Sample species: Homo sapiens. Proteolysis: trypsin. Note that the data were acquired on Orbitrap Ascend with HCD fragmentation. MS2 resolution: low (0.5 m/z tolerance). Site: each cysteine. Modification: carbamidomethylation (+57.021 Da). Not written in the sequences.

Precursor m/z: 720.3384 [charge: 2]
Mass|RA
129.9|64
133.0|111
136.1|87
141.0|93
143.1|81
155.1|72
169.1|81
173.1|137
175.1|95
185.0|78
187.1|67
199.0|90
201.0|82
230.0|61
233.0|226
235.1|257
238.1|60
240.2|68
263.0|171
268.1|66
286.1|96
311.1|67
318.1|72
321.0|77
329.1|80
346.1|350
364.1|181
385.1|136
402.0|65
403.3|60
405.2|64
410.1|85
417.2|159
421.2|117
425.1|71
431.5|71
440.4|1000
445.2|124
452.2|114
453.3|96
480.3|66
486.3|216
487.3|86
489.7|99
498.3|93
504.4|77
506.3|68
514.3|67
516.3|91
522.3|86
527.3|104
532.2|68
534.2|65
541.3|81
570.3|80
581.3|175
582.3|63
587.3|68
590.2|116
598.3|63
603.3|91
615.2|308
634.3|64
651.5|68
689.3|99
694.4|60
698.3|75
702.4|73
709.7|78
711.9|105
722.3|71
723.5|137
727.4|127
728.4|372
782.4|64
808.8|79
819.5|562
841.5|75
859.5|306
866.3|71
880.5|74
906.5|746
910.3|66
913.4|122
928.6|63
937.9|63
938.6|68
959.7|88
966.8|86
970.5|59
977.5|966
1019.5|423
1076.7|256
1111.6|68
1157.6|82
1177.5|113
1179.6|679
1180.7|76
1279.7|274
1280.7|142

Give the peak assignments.
185.0 = y(1) +R(+10.01) | 286.1 = y(2) +T | 385.1 = y(3) +V | 486.3 = y(4) +T | 615.2 = y(5) +E | 728.4 = y(6) +L | 859.5 = y(7) +M | 1019.5 = y(8) +C | 1179.6 = y(9) +C | 590.2 = y(9)^2 | 421.2 = b(3) +FLC | 581.3 = b(4) +C | 268.1 = y(2)-H2O | 598.3 = y(5)-NH3 | 841.5 = y(7)-H2O | 694.4 = b(5)-H2O | 487.3 = y(4) iso1 | 582.3 = b(4) iso1 | 1180.7 = y(9) iso1

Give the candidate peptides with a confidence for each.
FLCCMLETVTR(+10.01)
Probability correct: 99%
Next best: nothing close